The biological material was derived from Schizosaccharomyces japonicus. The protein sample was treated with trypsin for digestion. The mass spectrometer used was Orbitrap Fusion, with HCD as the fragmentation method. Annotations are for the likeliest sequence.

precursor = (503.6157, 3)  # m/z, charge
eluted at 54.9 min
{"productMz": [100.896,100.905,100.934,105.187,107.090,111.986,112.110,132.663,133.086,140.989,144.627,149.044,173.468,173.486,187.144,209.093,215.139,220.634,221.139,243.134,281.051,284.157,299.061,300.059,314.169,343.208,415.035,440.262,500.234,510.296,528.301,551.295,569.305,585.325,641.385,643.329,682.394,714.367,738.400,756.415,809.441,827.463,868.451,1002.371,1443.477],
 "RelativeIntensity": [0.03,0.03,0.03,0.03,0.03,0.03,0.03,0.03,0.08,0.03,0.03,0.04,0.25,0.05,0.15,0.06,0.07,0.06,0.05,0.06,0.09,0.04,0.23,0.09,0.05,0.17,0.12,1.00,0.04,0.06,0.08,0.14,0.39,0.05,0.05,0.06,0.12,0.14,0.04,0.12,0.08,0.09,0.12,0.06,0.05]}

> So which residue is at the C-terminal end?
Arginine, symbol R.

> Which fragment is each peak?
* 343.21 = y3 +PAR
* 440.26 = y4 +P
* 220.63 = y4^2
* 569.31 = y5 +E
* 682.39 = y6 +I
* 868.45 = y8 +DA
* 215.14 = b2 +TL
* 528.30 = b5 +LEA
* 641.39 = b6 +I
* 756.42 = b7 +D
* 551.30 = y5-H2O
* 510.30 = b5-H2O
* 738.40 = b7-H2O
* 809.44 = b8-H2O
* 187.14 = a2
* 243.13 = internal-LE
* 314.17 = internal-LEA

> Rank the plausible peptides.
TLLEAIDAIEPPAR (99%)

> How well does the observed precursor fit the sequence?
Since the calculated m/z is 503.6155, the error works out to +0.4 ppm.

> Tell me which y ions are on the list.
y3, y4, y5, y6 and y8.

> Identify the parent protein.
Elongation factor 1-alpha (tef101, B6K628), residues 225 to 238; it is shared, with other genes numbering 1.